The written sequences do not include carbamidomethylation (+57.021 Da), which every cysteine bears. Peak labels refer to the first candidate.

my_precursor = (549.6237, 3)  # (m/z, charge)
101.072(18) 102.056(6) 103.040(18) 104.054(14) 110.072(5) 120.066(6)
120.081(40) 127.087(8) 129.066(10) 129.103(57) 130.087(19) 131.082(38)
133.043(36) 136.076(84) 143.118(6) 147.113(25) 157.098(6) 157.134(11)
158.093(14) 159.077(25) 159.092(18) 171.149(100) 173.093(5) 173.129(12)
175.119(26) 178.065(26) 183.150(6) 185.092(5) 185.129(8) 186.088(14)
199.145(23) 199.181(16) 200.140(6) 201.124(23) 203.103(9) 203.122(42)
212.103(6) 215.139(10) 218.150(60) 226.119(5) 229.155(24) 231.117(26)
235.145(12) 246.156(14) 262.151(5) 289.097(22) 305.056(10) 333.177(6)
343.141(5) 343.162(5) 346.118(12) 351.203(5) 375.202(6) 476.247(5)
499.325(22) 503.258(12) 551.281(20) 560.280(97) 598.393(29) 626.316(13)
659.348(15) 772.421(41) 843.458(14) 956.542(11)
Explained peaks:
y1: 147.113
y2: 218.150
y3: 333.177
y7: 772.421
y8: 843.458
y9: 956.542
b2: 199.145
y1-H2O: 129.103
y1-NH3: 130.087
y2-H2O: 200.140
y2-NH3: 201.124
a2: 171.149
int CQG: 346.118
int PDKVDA: 626.316
immonium Q: 101.072
immonium F: 120.081
immonium C(cam): 133.043
Best candidate: VVCQGFLAPDKVDAK
Confidence: 99%
Other contenders: nothing close
Monoisotopic mass: 1645.8498 Da; Precursor error: -0.3 ppm; Bonds covered: 7 of 14; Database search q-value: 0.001; Taxon: Mus musculus; Observed mass: 1645.849 Da; Specificity: one end was not made by the enzyme

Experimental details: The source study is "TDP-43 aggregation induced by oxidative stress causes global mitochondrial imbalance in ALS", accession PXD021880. The origin of the sample is Mus musculus. Digested with trypsin. For these measurements the instrument was Q Exactive HF. Fragment peaks have been charge-reduced to 1+ wherever their charge could be determined.